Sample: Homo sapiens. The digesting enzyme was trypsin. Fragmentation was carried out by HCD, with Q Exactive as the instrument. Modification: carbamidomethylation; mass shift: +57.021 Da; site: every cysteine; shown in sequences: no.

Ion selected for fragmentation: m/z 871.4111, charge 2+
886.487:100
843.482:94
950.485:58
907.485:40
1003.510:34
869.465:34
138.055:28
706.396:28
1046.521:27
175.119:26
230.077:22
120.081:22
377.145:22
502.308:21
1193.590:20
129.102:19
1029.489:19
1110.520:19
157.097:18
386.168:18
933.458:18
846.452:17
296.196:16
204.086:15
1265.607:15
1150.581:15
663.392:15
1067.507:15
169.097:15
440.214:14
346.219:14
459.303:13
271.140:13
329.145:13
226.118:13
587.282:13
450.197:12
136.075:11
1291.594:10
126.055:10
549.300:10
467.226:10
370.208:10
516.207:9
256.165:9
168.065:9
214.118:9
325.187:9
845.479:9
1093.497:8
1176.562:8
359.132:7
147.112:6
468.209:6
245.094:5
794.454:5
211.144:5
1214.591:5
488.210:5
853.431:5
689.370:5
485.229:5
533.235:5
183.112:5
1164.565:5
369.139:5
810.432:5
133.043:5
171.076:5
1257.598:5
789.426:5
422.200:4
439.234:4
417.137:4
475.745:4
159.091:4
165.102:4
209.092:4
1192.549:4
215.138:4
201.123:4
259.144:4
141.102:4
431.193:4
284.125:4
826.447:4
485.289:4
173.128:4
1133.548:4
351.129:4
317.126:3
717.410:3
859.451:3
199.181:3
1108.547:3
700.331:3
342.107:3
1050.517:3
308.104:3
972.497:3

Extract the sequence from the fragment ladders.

The precursor has m/z 871.4111 and charge 2+, which gives a neutral mass of 1740.808 Da.

Here is the y series, read from the C-terminus and starting from water plus a proton (19.018):
y1 175.119: +156.101 = R
y2 346.219: +171.100 = K(+43.01)
y ion 502.308: +156.089 = tentatively R, or G + V, order unknown
y ion 706.396: +204.088 = tentatively F + G, order unknown
y ion 853.431: +147.035 = M(+15.99)
y ion 950.485: +97.054 = P
y ion 1110.520: +160.035 = C(+57.02)
y ion 1257.598: +147.078 = F
Going from the last y ion to the whole peptide (MH+): 484.22 = residues not identified by this step

b series, reading in from the N-terminus, initial value a proton (1.007):
b ion 157.097: +156.090 = tentatively R, or G + V, order unknown
b ion 256.165: +99.068 = V
b ion 370.208: +114.043 = N
b ion 485.229: +115.021 = D

Partial sequence: [156.090]VNDFCPM(ox)[204.088][156.089]K(carb)R.

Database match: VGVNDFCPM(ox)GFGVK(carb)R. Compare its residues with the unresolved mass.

The gap of 156.090 is VG, calculated 156.090.
The gap of 204.088 is GF, calculated 204.090.
The gap of 156.089 is GV, calculated 156.090.
Whole peptide: calculated 1740.808 Da, measured 1740.808.

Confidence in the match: probable
Fragment matches:
886.487: y8-CH4SO
950.485: y8
706.396: y6
1046.521: y9-CH4SO
175.119: y1
120.081: immonium F
377.145: int NDF
502.308: y4
1193.590: y10-CH4SO
129.102: a2
1110.520: y9
157.097: b2
386.168: int GVND
933.458: y8-NH3
346.219: y2
271.140: int GVN
329.145: int VND
467.226: b5-H2O
370.208: b4
256.165: b3
1093.497: y9-NH3
468.209: b5-NH3
853.431: y7
689.370: y6-NH3
485.229: b5
133.043: immonium C(cam)
1257.598: y10
475.745: y8++